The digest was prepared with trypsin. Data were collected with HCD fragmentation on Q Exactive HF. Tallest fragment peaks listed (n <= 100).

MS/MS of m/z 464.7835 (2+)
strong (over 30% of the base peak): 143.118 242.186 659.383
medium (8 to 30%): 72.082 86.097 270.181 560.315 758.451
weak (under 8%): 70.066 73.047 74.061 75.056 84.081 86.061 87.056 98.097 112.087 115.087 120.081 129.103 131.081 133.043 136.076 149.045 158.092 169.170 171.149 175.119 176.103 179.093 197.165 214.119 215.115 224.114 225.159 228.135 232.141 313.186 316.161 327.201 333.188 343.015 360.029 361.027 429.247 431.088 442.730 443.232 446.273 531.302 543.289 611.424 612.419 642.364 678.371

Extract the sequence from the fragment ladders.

Given a precursor m/z of 464.7835 and a charge of 2+, the neutral mass equals 927.552 Da.

y series, read from the C-terminus, starting from water plus a proton (19.018):
y1 175.119: +156.101 = R
y2 232.141: +57.022 = G
y3 333.188: +101.047 = T
y4 446.273: +113.085 = L/I
y5 560.315: +114.042 = N
y6 659.383: +99.068 = V
y7 758.451: +99.068 = V
From the end of the y ladder to the whole peptide (MH+): 170.11 = L/I with the terminal +57.02

With a calculated mass of 927.550 Da, (+57.02)-IVVNLTGR is the matched peptide. Caveat: nothing in these steps tells L from I.

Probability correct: 90%
Peak identities:
143.118 a1
659.383 y6
242.186 a2
560.315 y5
86.097 immonium L/I
758.451 y7
72.082 immonium V
270.181 b2
175.119 y1
158.092 y1-NH3
333.188 y3
446.273 y4
214.119 internal VN
316.161 y3-NH3
232.141 y2
228.135 internal NL
112.087 immonium R-NH3
543.289 y5-NH3
327.201 internal VNL
215.115 y2-NH3
74.061 immonium T
429.247 y4-NH3
87.056 immonium N
313.186 internal VVN